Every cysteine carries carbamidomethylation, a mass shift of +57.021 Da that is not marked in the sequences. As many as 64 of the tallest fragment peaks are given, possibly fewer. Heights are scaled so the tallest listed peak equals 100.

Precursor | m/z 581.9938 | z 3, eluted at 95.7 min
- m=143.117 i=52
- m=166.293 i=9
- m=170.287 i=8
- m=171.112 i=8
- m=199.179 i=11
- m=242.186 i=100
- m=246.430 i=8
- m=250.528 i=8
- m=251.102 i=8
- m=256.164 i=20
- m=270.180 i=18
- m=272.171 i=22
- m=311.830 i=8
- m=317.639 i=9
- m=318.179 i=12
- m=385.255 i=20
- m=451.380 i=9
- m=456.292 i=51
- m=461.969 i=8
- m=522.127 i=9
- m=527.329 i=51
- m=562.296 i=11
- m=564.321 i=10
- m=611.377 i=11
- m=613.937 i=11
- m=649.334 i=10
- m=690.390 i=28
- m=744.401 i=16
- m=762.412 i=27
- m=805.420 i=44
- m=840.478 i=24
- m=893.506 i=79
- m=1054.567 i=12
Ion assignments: 272.17 (y2 +PR); 385.26 (y3 +I); 456.29 (y4 +A); 527.33 (y5 +A); 690.39 (y6 +Y); 805.42 (y7 +D); 256.16 (b3 +AAL); 611.38 (b6 +LEL); 840.48 (b9 +TGA); 1054.57 (b11 +VD)
ID: AALLELTGAVDYAAIPR (firm)
Formula: C79H130N20O24
Monoisotopic mass: 1742.9567 Da
Mass error: +1.7 ppm
Share of listed intensity explained: 39%
Cleavages seen: 9 of 16
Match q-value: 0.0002
Species: Homo sapiens
Precursor neutral mass: 1742.960 Da
Residues whose order the peaks leave open: A1-L3, L4-L6, T7-A9, P16-R17

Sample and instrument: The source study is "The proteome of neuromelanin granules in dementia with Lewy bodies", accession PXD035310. The sample was sourced from Homo sapiens. enzyme=trypsin. Fragment spectra were generated by HCD and measured on Orbitrap Fusion Lumos.